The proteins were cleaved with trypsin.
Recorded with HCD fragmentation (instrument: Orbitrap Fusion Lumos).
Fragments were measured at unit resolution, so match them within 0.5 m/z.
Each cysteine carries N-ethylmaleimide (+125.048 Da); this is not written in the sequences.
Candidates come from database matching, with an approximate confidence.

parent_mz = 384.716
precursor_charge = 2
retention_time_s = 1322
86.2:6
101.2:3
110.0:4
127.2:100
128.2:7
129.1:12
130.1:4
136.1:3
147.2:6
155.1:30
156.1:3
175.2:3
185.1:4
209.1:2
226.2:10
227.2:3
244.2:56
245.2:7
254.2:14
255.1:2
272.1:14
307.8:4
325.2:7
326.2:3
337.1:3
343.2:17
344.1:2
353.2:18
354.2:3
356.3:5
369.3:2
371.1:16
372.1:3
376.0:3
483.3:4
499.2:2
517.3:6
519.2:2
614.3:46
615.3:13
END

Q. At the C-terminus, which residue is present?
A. K (lysine).

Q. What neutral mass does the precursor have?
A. First m/z − 1.00728, then × 2: 767.417 Da.

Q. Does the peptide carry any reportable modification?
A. No, there is none to report.

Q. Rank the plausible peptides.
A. GPPSSVPK (confidence 99%)

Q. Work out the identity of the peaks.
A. a2 at 127.2 | y1-H2O at 129.1 | y1 at 147.2 | b2 at 155.1 | y2-H2O at 226.2 | y2 at 244.2 | y3-H2O at 325.2 | y3 at 343.2 | y7²⁺ at 356.3 | y5-H2O at 499.2 | y5 at 517.3 | y6 at 614.3 | y6 M+1 at 615.3

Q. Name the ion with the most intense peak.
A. At m/z 127.2: a2, corresponding to the first 2 residues (GP), charge 1+, minus CO.

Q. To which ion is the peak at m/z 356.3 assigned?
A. The ion y7²⁺ gives the peak at m/z 356.3; it corresponds to the last 7 residues (PPSSVPK), charge 2+.